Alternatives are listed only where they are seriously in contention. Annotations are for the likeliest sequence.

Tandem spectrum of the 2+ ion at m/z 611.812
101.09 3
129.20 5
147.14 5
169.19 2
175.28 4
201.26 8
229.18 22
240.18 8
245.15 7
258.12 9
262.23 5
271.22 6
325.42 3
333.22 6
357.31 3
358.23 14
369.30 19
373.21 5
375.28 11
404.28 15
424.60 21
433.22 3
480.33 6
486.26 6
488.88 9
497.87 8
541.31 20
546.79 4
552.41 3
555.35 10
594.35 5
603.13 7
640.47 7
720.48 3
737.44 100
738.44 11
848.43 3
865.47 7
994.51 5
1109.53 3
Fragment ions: 175.28 y1; 262.23 y2; 333.22 y3; 404.28 y4; 541.31 y5; 271.22 y5 2+; 640.47 y6; 737.44 y7; 369.30 y7 2+; 865.47 y8; 433.22 y8 2+; 994.51 y9; 497.87 y9 2+; 1109.53 y10; 229.18 b2; 358.23 b3; 486.26 b4; 245.15 y2-NH3; 720.48 y7-NH3; 848.43 y8-NH3; 488.88 y9-H2O 2+; 201.26 a2; 555.35 y10 2+ or a5; 738.44 y7 isotope
Proposed sequence: LDEQPVHAASR (almost certain)
Elemental formula: C51H83N17O18 | Theoretical neutral mass: 1221.6102 Da | Bonds covered: 10 of 10 | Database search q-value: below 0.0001 | Observed mass: 1221.609 Da | Order not shown by the fragments: none

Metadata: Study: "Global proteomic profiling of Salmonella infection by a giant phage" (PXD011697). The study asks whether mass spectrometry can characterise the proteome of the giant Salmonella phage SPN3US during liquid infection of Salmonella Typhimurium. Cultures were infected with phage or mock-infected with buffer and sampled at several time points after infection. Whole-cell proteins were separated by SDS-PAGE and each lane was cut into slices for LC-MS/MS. Sample details: organism: Salmonella enterica serovar Typhimurium; material: cells; medium: M9CA medium with glucose. Cleavage enzyme: trypsin. Mass spectrometer used: Orbitrap Fusion Lumos. The fragment scans are low resolution (about ±0.5 m/z).